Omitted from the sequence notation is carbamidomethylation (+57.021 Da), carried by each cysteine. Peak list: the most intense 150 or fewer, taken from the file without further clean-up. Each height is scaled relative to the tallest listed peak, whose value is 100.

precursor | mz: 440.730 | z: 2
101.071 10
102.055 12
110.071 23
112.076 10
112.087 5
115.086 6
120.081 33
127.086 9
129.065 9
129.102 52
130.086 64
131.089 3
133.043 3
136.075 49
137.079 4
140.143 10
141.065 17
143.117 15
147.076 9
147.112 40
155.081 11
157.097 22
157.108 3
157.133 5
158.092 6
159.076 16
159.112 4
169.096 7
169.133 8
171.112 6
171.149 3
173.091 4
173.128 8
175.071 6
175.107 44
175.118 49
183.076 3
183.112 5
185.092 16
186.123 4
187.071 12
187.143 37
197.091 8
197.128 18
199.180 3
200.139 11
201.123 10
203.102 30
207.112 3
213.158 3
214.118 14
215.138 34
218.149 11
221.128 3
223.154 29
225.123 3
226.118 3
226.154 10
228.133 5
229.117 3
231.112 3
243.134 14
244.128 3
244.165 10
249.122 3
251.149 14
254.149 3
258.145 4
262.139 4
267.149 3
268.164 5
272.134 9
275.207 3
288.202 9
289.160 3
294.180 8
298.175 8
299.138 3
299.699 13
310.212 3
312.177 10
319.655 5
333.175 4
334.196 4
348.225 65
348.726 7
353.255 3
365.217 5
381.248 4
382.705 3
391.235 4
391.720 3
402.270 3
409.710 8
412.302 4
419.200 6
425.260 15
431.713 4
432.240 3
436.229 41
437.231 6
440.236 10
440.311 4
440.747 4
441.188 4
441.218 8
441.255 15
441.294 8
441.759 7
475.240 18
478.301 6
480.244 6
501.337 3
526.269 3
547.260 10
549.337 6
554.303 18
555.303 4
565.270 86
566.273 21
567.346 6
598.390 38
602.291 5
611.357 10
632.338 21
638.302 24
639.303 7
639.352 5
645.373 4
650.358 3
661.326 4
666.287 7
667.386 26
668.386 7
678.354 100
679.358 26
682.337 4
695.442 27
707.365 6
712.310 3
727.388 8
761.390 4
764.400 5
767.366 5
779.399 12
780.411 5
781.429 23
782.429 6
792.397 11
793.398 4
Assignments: 102.055: imm E | 112.087: imm R-NH3 | 120.081: imm F | 157.108: y1-H2O | 158.092: y1-NH3 | 175.107: a2 | 175.118: y1 | 185.092: b2-H2O | 203.102: b2 | 272.134: y2-NH3 | 289.160: y2 | 298.175: b3-H2O | 419.200: y3-NH3 | 436.229: y3 | 437.231: y3+i | 547.260: y4-H2O | 565.270: y4 | 566.273: y4+i | 661.326: y5-NH3 | 678.354: y5 | 679.358: y5+i | 761.390: y6-H2O | 779.399: y6
Putative IDs:
1) TTIEFNR: 0.99
Elemental formula: C38H61N11O13
Theoretical neutral mass: 879.4450 Da
Backbone bonds with an ion: 6 of 6
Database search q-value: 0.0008
Precursor neutral mass: 879.445 Da
Stretches of unproven order: none

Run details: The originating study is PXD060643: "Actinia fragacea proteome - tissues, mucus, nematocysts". The sample originates from Actinia fragacea. Experimental condition: material: nematocysts; extract: SDT buffer protein extract, trypsin digest. The proteins had been digested by trypsin. Mass spectrometer used: Q Exactive HF.